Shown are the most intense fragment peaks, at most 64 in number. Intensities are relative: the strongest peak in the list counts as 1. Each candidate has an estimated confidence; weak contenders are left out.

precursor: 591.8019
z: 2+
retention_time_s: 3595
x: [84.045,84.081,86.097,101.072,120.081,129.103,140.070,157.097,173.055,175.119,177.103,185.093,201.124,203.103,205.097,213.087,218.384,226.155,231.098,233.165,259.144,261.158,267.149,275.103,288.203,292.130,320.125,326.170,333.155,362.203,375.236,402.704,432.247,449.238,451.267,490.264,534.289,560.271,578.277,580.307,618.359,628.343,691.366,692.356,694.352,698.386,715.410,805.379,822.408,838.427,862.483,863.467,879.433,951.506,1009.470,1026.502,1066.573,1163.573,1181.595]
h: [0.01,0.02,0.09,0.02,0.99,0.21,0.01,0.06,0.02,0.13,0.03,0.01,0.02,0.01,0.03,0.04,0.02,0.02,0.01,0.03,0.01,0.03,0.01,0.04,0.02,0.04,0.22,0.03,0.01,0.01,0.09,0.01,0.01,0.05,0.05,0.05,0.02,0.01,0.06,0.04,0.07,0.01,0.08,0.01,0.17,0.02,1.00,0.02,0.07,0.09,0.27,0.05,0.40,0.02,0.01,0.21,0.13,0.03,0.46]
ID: GVFGQNEYLR (prob. 0.99)
Modified residues: none
Elemental formula: C53H79N15O16
Precursor error: +5.3 ppm
Bond coverage: 8 of 9
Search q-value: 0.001
Source protein: Protein C1orf43 (C1orf43, Q9BWL3)
Protein positions: 169-178
Precursor neutral mass: 1181.589 Da
Stretches of unproven order: G1-V2
Fragment annotation:
  84.045 E-H2O immonium
  86.097 L/I immonium
  101.072 Q immonium
  120.081 F immonium
  129.103 a2
  157.097 b2
  175.119 y1
  177.103 internal FG-CO
  205.097 internal FG
  288.203 y2
  333.155 internal FGQ
  402.704 y6-H2O++
  451.267 y3
  580.307 y4
  694.352 y5
  805.379 y6-NH3
  822.408 y6
  879.433 y7
  1009.470 y8-NH3
  1026.502 y8

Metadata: In terms of species, the sample is from Homo sapiens. Sample conditions: extract: MHC class I immunoprecipitated peptides. The peptides went into the measurement without being digested by a protease. Instrument | orbitrap.